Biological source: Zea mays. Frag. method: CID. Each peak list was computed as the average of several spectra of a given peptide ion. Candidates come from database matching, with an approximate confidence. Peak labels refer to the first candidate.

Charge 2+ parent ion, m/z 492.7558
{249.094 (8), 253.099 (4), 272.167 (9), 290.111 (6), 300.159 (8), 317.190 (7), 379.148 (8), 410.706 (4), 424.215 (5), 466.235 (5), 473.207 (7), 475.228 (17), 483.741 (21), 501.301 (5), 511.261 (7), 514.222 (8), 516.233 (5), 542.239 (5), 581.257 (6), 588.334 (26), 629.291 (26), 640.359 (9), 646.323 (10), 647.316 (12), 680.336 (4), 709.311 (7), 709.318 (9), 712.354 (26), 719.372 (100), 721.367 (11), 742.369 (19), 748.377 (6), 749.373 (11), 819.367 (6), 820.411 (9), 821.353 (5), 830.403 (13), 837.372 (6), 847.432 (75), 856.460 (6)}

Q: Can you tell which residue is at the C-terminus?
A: Residue: arginine (R).

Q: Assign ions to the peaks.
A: y3 +AAR = 317.190, y5 +AL = 501.301, y6 +S = 588.334, y7 +M = 719.372, y8 +Q = 847.432, y8++ = 424.215, y3-NH3 = 300.159, y8-NH3 = 830.403, b2-NH3 = 249.094, b3-H2O = 379.148, precursor-H2O++ = 483.741, int(MSA) = 290.111

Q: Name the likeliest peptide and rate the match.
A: HQMSALAAR
Confidence in the match: 99%